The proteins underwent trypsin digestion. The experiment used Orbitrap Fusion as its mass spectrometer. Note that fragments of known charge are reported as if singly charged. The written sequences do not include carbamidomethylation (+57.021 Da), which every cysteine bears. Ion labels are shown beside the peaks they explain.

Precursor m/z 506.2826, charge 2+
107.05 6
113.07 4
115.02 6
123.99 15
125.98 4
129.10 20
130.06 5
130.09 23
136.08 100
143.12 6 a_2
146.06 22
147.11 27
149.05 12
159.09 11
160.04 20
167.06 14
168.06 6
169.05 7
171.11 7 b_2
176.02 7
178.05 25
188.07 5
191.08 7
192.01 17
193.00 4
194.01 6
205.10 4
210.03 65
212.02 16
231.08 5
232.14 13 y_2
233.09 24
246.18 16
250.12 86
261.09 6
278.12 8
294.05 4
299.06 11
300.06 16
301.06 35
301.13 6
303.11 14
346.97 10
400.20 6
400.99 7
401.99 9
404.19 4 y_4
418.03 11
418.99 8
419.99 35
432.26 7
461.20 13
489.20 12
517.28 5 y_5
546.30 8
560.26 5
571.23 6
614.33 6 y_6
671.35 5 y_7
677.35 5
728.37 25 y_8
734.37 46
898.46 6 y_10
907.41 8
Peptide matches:
  LGLGGPLGDGR	0.90
Modifications: none; Elemental formula: C43H74N14O14; Theoretical neutral mass: 1010.5509 Da; Error: -0.2 ppm; Matched intensity: 8%; Bond coverage: 8 of 10; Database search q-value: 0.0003